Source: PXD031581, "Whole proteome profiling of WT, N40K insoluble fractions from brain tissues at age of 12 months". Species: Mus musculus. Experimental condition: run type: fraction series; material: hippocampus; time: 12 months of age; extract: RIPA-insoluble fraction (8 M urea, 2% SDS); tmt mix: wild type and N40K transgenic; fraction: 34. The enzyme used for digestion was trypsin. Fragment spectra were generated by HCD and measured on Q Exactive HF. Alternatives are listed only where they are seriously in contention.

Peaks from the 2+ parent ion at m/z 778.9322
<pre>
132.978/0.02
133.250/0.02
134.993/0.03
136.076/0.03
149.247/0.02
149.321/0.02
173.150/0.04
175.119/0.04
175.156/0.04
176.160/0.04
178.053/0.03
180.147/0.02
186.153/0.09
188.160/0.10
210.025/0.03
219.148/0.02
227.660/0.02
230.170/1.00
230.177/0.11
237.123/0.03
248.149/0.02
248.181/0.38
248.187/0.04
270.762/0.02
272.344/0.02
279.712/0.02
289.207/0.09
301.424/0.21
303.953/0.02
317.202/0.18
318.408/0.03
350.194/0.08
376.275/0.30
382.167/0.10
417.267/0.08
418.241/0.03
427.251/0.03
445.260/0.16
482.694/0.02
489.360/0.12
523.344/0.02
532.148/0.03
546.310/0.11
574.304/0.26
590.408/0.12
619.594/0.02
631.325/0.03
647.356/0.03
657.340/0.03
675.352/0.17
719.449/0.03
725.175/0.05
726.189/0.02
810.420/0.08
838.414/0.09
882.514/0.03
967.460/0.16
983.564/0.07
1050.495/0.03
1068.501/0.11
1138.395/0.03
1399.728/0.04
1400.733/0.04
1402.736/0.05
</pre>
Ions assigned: 136.076 immonium Y, 230.170 whole tag, 289.207 a(1), 317.202 b(1), 376.275 y(1), 417.267 a(2), 427.251 b(2)-H2O, 445.260 b(2), 489.360 y(2), 546.310 a(3), 574.304 b(3), 590.408 y(3), 647.356 a(4), 657.340 b(4)-H2O, 675.352 b(4), 719.449 y(4), 810.420 a(5), 838.414 b(5), 882.514 y(5), 967.460 b(6), 983.564 y(6), 1050.495 b(7)-H2O, 1068.501 b(7)
Matches:
1. [TMT6plex]-SQETYETLK[TMT6plex] [99%]
Formula: C63[13C]8H115N13[15N]2O23; Theoretical neutral mass: 1555.8499 Da; Share of listed intensity explained: 62%; Backbone bonds with an ion: 8 of 8; Protein match: High affinity immunoglobulin epsilon receptor subunit gamma (Fcer1g, P20491); Position in protein: 72-80; Precursor neutral mass: 1555.850 Da; Stretches of unproven order: none